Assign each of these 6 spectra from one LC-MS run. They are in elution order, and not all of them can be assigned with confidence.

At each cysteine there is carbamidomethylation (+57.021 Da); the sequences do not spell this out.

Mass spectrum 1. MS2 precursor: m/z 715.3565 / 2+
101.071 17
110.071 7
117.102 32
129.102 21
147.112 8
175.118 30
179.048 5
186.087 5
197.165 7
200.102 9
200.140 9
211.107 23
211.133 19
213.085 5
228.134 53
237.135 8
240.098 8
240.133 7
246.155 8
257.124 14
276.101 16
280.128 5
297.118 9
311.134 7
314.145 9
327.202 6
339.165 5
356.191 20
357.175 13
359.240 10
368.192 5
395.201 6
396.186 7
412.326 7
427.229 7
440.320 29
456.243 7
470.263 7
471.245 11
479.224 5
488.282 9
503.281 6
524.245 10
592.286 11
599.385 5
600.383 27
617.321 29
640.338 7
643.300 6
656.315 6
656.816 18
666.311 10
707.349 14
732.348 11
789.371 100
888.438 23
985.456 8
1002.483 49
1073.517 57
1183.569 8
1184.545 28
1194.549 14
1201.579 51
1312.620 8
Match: VQQANVGDEEIAR at M+1 (confidence 99%)
Modifications: none | Elemental formula: C58H97N19O23 | Matched intensity: 64%
Ion assignments:
175.118  y1
246.155  y2
359.240  y3
488.282  y4
617.321  y5
732.348  y6
789.371  y7
888.438  y8
1002.483  y9
1073.517  y10
1201.579  y11
228.134  b2
356.191  b3
427.229  b4
640.338  b6
985.456  y9-NH3
1184.545  y11-NH3
592.286  y11-H2O++
1312.620  y12-NH3
656.315  y12-H2O++
211.107  b2-NH3
339.165  b3-NH3
524.245  b5-NH3
200.140  a2
186.087  internal AN
200.102  internal QA
257.124  internal QQ
314.145  internal QAN
101.071  imm. Q
656.816  y12-H2O++ isotope

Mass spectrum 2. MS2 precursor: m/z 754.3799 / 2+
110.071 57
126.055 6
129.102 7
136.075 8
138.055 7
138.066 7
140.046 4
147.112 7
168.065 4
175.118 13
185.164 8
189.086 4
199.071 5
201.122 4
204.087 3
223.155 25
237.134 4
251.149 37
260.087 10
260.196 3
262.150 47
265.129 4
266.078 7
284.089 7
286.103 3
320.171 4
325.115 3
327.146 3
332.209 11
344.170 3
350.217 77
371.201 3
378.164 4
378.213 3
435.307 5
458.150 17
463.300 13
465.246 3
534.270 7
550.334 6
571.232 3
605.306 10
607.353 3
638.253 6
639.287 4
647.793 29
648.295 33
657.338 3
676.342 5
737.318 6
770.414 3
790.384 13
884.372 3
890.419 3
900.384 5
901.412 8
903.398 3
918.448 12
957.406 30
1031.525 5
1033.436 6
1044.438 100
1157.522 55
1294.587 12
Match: LVHLSGYVTCDSR at M+1 (confidence 90%)
Modifications: only the fixed ones | Elemental formula: C64H103N19O21S | Matched intensity: 74%
Ion assignments:
175.118  y1
262.150  y2
638.253  y5
737.318  y6
900.384  y7
957.406  y8
1044.438  y9
1157.522  y10
1294.587  y11
647.793  y11++
350.217  b3
463.300  b4
550.334  b5
607.353  b6
770.414  b7
639.287  y11-NH3++
332.209  b3-H2O
185.164  a2
435.307  a4
201.122  internal LS
223.155  internal HL-CO
237.134  internal VH
251.149  internal HL
110.071  imm. H
136.075  imm. Y
648.295  y11++ isotope

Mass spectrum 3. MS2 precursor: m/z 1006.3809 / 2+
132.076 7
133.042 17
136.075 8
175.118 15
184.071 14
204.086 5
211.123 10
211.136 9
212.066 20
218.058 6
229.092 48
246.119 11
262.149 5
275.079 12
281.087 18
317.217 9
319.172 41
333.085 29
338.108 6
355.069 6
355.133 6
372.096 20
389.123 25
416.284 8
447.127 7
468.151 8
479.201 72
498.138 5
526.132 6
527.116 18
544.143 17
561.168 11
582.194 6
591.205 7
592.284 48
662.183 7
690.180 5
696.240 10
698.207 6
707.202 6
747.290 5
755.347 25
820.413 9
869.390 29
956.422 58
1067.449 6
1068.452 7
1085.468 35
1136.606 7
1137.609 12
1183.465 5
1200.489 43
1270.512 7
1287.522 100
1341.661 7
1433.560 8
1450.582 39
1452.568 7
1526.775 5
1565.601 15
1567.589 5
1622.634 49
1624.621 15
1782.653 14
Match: NDCGDYSDESNYLCGSR (confidence 90%)
Modifications: only the fixed ones | Elemental formula: C78H114N24O35S2 | Error: +7.6 ppm | Matched intensity: 67%
Ion assignments:
175.118  y1
262.149  y2
319.172  y3
479.201  y4
592.284  y5
755.347  y6
869.390  y7
956.422  y8
1085.468  y9
1200.489  y10
1287.522  y11
1450.582  y12
1565.601  y13
1622.634  y14
1782.653  y15
447.127  b4
1067.449  y9-H2O
1183.465  y10-NH3
1433.560  y12-NH3
212.066  b2-H2O
372.096  b3-H2O
544.143  b5-H2O
707.202  b6-H2O
218.058  internal CG
333.085  internal DCG
133.042  imm. C(cam)
136.075  imm. Y
1068.452  y9-H2O isotope

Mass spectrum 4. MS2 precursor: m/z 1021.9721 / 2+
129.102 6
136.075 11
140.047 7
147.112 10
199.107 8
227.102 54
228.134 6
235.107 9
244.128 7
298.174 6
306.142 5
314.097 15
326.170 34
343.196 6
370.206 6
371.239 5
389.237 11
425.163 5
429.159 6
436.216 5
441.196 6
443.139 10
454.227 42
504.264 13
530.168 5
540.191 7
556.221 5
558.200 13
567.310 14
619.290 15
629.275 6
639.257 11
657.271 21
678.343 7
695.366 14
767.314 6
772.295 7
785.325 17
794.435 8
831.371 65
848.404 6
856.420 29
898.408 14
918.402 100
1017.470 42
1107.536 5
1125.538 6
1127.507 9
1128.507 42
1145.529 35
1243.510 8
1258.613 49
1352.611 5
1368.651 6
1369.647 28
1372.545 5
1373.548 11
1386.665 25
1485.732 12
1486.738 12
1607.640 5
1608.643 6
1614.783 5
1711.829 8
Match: no reliable match

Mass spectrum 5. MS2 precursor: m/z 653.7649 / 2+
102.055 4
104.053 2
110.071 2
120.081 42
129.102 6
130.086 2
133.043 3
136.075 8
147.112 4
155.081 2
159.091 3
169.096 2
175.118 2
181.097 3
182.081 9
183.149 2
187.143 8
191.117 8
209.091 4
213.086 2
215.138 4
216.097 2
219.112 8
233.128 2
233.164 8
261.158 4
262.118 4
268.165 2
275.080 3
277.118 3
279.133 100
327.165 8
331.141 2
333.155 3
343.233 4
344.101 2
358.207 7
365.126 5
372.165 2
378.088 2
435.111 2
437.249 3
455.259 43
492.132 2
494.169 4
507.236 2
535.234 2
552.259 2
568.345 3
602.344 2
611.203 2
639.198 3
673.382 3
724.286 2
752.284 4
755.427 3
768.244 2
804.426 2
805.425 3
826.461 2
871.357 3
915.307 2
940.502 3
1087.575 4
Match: FIGGCCGFEPY (confidence 98%)
Modifications: only the fixed ones | Elemental formula: C59H79N13O17S2 | Error: -0.4 ppm | Matched intensity: 52%
Ion assignments:
182.081  y1
279.133  y2
261.158  b2
535.234  b5
752.284  b7
233.164  a2
507.236  a5
724.286  a7
275.080  internal GGC
277.118  internal FE
365.126  internal CGF
378.088  internal GCC
435.111  internal GGCC
494.169  internal CGFE
102.055  imm. E
120.081  imm. F
133.043  imm. C(cam)
136.075  imm. Y

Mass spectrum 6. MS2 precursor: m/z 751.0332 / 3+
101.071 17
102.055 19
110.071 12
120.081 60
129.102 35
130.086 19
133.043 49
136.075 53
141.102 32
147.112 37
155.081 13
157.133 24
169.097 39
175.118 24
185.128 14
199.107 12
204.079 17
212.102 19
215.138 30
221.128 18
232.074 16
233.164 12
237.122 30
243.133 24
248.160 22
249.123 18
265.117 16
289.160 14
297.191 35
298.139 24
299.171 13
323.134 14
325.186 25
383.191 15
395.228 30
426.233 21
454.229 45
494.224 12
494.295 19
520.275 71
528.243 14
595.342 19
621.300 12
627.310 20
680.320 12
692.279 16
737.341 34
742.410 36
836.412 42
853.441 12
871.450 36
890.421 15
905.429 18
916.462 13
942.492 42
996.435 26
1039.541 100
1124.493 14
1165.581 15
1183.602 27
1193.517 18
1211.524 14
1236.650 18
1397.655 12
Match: GPGLEPEGVCAGSPAEFTVFTK at M+1 (confidence 99%)
Modifications: only the fixed ones | Elemental formula: C100H152N24O33S | Matched intensity: 76%
Ion assignments:
147.112  y1
248.160  y2
395.228  y3
494.295  y4
595.342  y5
742.410  y6
871.450  y7
942.492  y8
1039.541  y9
520.275  y9++
1183.602  y11
155.081  b2
212.102  b3
325.186  b4
454.229  b5
680.320  b7
737.341  b8
836.412  b9
996.435  b10
1124.493  b12
1211.524  b13
129.102  y1-H2O
130.086  y1-NH3
853.441  y7-H2O
1165.581  y11-H2O
890.421  y17-NH3++
1193.517  b13-H2O
297.191  a4
426.233  a5
141.102  internal PA-CO
169.097  internal PA
204.079  internal CA-CO
215.138  internal LE-CO
221.128  internal FT-CO
232.074  internal CA
243.133  internal LE
249.123  internal FT
298.139  internal PAE
383.191  internal PEGV
102.055  imm. E
120.081  imm. F
133.043  imm. C(cam)

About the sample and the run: This one is from Actinia fragacea. Proteome survey of the sea anemone Actinia fragacea, comparing the venomous nematocyst extract with four tissues (acrorhagi, tentacles, mesenteric filaments, column) and mucus secretion. Nematocysts were isolated from pooled tentacles of specimen batches, and tissues and mucus were dissected from three specimens, to catalogue toxins, antimicrobial peptides and other bioactive proteins. The sample: material: nematocysts; extract: SDT buffer protein extract, trypsin digest. Digestion of the proteins employed trypsin. MS/MS acquired on Q Exactive HF.